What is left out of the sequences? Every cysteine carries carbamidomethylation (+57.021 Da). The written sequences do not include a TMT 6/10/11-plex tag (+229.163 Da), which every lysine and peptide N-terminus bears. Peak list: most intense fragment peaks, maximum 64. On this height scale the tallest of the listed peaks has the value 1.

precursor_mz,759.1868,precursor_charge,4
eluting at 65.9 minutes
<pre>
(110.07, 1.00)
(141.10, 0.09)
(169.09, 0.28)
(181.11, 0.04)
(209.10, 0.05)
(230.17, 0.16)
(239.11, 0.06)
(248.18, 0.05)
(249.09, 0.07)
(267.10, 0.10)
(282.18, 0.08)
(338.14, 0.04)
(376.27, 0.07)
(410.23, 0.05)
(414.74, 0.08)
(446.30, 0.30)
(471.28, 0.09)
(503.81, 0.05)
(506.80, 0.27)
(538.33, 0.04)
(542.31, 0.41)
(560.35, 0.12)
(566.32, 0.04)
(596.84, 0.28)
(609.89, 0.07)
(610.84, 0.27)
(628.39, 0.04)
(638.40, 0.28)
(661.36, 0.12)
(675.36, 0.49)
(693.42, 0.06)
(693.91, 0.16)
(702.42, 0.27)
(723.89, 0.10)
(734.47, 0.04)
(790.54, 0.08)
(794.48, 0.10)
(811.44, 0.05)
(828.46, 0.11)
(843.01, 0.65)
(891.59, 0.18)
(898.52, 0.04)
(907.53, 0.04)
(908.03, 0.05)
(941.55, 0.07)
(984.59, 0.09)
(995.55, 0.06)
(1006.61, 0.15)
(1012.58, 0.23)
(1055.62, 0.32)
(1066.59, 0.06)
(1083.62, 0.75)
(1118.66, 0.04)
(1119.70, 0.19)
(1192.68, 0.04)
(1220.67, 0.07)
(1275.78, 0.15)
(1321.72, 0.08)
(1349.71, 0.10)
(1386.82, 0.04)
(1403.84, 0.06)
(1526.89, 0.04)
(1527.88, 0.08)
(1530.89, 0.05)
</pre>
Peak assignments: 376.27 = y1; 790.54 = y3; 891.59 = y4; 446.30 = y4^2; 1006.61 = y5; 503.81 = y5^2; 1119.70 = y6; 560.35 = y6^2; 609.89 = y7^2; 1275.78 = y8; 638.40 = y8^2; 1403.84 = y9; 702.42 = y9^2; 794.48 = y11^2; 843.01 = y12^2; 907.53 = y13^2; 628.39 = b3; 828.46 = b5; 414.74 = b5^2; 941.55 = b6; 471.28 = b6^2; 1012.58 = b7; 506.80 = b7^2; 1083.62 = b8; 542.31 = b8^2; 1220.67 = b9; 610.84 = b9^2; 1349.71 = b10; 675.36 = b10^2; 723.89 = b11^2; 1386.82 = y9-NH3; 693.42 = y9-H2O^2; 693.91 = y9-NH3^2; 898.52 = y13-H2O^2; 811.44 = b5-NH3; 995.55 = b7-NH3; 1066.59 = b8-NH3; 984.59 = a7; 1055.62 = a8; 1192.68 = a9; 1321.72 = a10; 141.10 = internal-PA-CO; 169.09 = internal-PA; 181.11 = internal-AH-CO; 209.10 = internal-AH; 239.11 = internal-HE-CO; 249.09 = internal-HE-H2O; 267.10 = internal-HE; 282.18 = internal-PAI; 338.14 = internal-AHE; 410.23 = internal-PAIQ; 566.32 = internal-PAIQGV; 110.07 = imm. H; 230.17 = cleaved tag; 908.03 = y13^2 isotope
Call: RLEAELAAHEPAIQGVLDTGKK
Match confidence: 99%
Elemental formula: C126[13C]12H232N33[15N]3O39; Monoisotopic mass: 3032.7591 Da; Error: -13.5 ppm; Explained intensity: 92%; Bonds covered: 16 of 21; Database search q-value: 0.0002; Protein: Spectrin alpha chain, non-erythrocytic 1 (Sptan1, P16546); Protein positions: 1808-1829; Order taken from the database: R1-E3, A4-E5, A12-I13, G20-K21

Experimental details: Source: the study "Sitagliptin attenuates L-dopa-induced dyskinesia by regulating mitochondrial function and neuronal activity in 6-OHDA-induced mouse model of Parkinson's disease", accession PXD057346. Derived from Mus musculus. Conditions of this sample: run type: fraction series; material: striatum; mixed conditions: vehicle + L-dopa and sitagliptin + L-dopa; fraction: fraction 05. Enzyme: trypsin. Instrument: Orbitrap Exploris 240 (fragmentation by HCD).